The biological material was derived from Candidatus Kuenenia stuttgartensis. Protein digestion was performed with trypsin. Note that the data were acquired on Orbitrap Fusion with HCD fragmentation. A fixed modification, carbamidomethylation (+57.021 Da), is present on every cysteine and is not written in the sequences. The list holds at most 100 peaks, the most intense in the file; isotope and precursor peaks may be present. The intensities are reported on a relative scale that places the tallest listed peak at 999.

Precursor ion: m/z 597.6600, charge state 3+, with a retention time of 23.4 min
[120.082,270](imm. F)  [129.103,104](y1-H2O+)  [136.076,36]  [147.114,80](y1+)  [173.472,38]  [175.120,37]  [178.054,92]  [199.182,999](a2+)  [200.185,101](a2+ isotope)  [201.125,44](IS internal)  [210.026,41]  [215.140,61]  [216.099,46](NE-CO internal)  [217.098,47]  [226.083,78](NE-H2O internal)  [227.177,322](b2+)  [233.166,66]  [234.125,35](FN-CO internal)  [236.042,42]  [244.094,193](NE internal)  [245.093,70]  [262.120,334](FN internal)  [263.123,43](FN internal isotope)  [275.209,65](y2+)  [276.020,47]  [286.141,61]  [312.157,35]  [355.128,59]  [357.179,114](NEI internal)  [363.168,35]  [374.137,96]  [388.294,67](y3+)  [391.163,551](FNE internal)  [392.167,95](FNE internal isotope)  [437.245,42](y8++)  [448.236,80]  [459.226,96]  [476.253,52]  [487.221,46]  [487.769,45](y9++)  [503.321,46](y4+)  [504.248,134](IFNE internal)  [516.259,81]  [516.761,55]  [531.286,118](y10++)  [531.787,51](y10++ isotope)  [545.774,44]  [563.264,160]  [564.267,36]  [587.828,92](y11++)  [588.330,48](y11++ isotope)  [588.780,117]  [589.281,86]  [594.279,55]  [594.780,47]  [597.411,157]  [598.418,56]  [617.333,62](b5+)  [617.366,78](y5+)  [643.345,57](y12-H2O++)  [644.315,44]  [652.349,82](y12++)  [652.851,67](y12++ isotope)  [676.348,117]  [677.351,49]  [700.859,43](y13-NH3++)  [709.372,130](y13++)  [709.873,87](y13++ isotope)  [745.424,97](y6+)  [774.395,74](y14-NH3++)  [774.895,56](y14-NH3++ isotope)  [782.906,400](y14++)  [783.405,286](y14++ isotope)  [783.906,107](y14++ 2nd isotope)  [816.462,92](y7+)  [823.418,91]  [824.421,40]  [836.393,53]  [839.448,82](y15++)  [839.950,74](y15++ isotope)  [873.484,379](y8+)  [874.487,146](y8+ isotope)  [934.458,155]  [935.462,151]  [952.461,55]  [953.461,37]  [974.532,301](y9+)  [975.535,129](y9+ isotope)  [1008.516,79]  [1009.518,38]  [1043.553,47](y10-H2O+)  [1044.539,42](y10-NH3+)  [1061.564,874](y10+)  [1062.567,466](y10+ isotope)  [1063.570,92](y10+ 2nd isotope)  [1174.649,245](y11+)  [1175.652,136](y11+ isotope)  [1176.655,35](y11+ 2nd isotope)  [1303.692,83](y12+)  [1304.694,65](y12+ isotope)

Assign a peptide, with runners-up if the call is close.
- IIFNEISTGAQNDLKK | 99%

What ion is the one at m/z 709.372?
m/z 709.372, ion y13++, the last 13 residues (NEISTGAQNDLKK), charge 2+.